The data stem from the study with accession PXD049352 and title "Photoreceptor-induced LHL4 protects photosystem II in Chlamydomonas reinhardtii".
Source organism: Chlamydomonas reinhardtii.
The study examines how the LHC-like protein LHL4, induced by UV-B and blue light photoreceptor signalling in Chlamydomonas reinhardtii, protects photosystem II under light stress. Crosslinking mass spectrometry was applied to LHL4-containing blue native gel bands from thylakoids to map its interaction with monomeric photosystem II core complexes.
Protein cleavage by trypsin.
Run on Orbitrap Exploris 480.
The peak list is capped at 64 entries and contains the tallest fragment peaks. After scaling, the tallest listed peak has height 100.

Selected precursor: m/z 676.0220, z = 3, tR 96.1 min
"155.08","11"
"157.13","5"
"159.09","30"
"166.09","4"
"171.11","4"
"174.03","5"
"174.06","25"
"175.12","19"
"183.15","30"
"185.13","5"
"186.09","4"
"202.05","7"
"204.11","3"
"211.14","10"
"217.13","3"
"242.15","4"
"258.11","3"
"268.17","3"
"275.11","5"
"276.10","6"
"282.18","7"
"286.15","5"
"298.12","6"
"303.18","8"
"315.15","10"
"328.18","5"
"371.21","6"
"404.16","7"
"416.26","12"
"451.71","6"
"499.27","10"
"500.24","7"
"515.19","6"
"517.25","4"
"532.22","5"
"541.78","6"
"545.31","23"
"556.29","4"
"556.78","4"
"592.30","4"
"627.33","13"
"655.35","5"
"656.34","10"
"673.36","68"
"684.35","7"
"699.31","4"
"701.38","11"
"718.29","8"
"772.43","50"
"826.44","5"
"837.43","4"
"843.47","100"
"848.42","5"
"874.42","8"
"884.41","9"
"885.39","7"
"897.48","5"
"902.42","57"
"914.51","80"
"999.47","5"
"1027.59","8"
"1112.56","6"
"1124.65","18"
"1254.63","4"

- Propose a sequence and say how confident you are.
  1) LAWQGAGW[Dioxidation]PLAAVQELQR | fairly confident, 90%

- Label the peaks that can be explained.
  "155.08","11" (?)
"157.13","5" (a2)
"159.09","30" (imm(W))
"166.09","4" (?)
"171.11","4" (int(AV))
"174.03","5" (?)
"174.06","25" (?)
"175.12","19" (y1)
"183.15","30" (int(PL-CO))
"185.13","5" (b2)
"186.09","4" (int(QG))
"202.05","7" (?)
"204.11","3" (?)
"211.14","10" (int(PL))
"217.13","3" (?)
"242.15","4" (int(LQ))
"258.11","3" (int(QE))
"268.17","3" (?)
"275.11","5" (?)
"276.10","6" (int(GW[Dioxidation]))
"282.18","7" (int(PLA))
"286.15","5" (y2-NH3)
"298.12","6" (?)
"303.18","8" (y2)
"315.15","10" (int(WQ))
"328.18","5" (y5-H2O²⁺)
"371.21","6" (b3)
"404.16","7" (int(GAGW[Dioxidation]))
"416.26","12" (y3)
"451.71","6" (?)
"499.27","10" (b4)
"500.24","7" (?)
"515.19","6" (?)
"517.25","4" (?)
"532.22","5" (?)
"541.78","6" (?)
"545.31","23" (y4)
"556.29","4" (b5)
"556.78","4" (?)
"592.30","4" (?)
"627.33","13" (b6)
"655.35","5" (y5-H2O)
"656.34","10" (y5-NH3)
"673.36","68" (y5)
"684.35","7" (b7)
"699.31","4" (?)
"701.38","11" (?)
"718.29","8" (?)
"772.43","50" (y6)
"826.44","5" (y7-NH3)
"837.43","4" (?)
"843.47","100" (y7)
"848.42","5" (?)
"874.42","8" (a8)
"884.41","9" (b8-H2O)
"885.39","7" (b8-NH3)
"897.48","5" (y8-NH3)
"902.42","57" (b8)
"914.51","80" (y8)
"999.47","5" (b9)
"1027.59","8" (y9)
"1112.56","6" (b10)
"1124.65","18" (y10)
"1254.63","4" (b12)

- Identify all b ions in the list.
  b2, b3, b4, b5, b6, b7, b8, b9, b10 and b12.

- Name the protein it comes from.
  Photosystem I reaction center subunit III, chloroplastic (PSAF, P12356), residues 195 to 212.

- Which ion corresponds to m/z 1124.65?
  m/z 1124.65 is due to y10, that is, the last 10 residues (PLAAVQELQR), charge 1+.

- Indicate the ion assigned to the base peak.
  m/z 843.47 is labelled y7, which refers to the last 7 residues (AVQELQR), charge 1+.